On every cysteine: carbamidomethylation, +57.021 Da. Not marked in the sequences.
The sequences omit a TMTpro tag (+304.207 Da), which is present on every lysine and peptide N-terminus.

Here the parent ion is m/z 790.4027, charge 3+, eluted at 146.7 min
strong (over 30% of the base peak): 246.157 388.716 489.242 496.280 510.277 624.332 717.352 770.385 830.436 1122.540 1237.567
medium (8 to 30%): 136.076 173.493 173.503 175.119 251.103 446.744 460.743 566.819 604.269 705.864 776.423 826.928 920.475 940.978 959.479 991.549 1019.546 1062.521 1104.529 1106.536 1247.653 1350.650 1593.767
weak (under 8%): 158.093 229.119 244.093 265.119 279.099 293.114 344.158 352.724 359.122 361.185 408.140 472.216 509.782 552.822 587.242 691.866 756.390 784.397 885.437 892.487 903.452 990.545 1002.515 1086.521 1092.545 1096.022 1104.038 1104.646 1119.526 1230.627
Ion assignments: {"y1 +R": 175.119, "y2 +A": 246.157, "y3 +D": 361.185, "y4 +Q": 489.242, "y5 +D": 604.269, "y6 +I": 717.352, "y7 +L": 830.436, "y8 +E": 959.479, "y9 +Y": 1122.540, "y10 +D": 1237.567, "y11 +I": 1350.650, "y14 +GSV": 1593.767, "b4": 776.423, "b4^2": 388.716, "b6 +GS": 920.475, "b6^2": 460.743, "b7 +V": 1019.546, "b7^2": 510.277, "b8^2 +I": 566.819, "b9 +D": 1247.653, "b9^2": 624.332, "b10^2 +Y": 705.864, "b11^2 +E": 770.385, "b12^2 +L": 826.928, "b14^2 +ID": 940.978, "b16^2 +QD": 1062.521, "y1-NH3": 158.093, "y3-NH3": 344.158, "y4-NH3": 472.216, "y5-NH3": 587.242, "y9-H2O": 1104.529, "b6-NH3": 903.452, "b7-NH3": 1002.515, "b9-NH3": 1230.627, "a6": 892.487, "a7": 991.549, "precursor-H2O^3": 784.397, "int ID": 229.119, "int DQ": 244.093, "int DY-CO": 251.103, "int YE-CO": 265.119, "int DY": 279.099, "int YE": 293.114, "int DQD": 359.122, "int DYE": 408.140, "immonium Y": 136.076}
Match: RAEDGSVIDYELIDQDAR [0.99]
PTMs: only the fixed ones; Calculated mass: 2368.1831 Da; Mass error: +1.3 ppm; Share of listed intensity explained: 85%; Cleavages seen: 13 of 17; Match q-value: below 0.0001; From protein: Annexin A2 (Anxa2, P07356); Position in protein: 179-196; Taxon: Mus musculus; Measured neutral mass: 2368.186 Da; Order not shown by the fragments: R1-D4, G5-S6

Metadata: Source species: Mus musculus. The peptides result from digestion with trypsin. Instrument: Orbitrap Fusion; fragmentation: HCD.